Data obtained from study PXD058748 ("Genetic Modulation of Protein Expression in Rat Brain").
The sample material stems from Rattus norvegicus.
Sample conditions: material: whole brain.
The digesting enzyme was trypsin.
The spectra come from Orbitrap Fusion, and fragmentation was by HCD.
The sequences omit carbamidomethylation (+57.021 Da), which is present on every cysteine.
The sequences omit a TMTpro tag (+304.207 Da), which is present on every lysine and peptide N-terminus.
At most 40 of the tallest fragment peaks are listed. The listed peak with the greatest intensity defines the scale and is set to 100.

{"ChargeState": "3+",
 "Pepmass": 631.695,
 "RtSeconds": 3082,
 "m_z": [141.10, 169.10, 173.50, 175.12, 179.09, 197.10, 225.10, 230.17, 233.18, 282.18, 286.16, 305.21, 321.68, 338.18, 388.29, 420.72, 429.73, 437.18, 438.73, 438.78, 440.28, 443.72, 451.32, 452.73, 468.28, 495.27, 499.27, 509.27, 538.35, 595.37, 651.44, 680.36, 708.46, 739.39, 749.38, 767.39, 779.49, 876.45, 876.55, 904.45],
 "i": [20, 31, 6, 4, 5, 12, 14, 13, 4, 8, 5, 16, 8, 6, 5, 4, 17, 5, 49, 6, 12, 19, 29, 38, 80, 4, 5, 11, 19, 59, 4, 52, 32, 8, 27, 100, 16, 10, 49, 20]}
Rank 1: YPDSHLPALGSK [secure]
Modified residues: only the fixed ones | Calculated monoisotopic mass: 1892.0653 Da | Intensity explained: 84% | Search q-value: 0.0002 | Precursor neutral mass: 1892.063 Da | Order not shown by the fragments: P2-D3
Assigned peaks: 141.10 (int. PA-CO), 169.10 (int. PA), 197.10 (int. SH-CO), 225.10 (int. SH), 282.18 (int. LPA), 305.21 (cleaved tag), 338.18 (int. SHL), 437.18 (int. PDSH), 438.78 (y6++), 440.28 (a1), 443.72 (b5-H2O++), 451.32 (y1), 452.73 (b5++), 468.28 (b1), 509.27 (b6++), 538.35 (y2), 595.37 (y3), 680.36 (b3), 708.46 (y4), 739.39 (a4), 749.38 (b4-H2O), 767.39 (b4), 779.49 (y5), 876.45 (a5), 876.55 (y6), 904.45 (b5)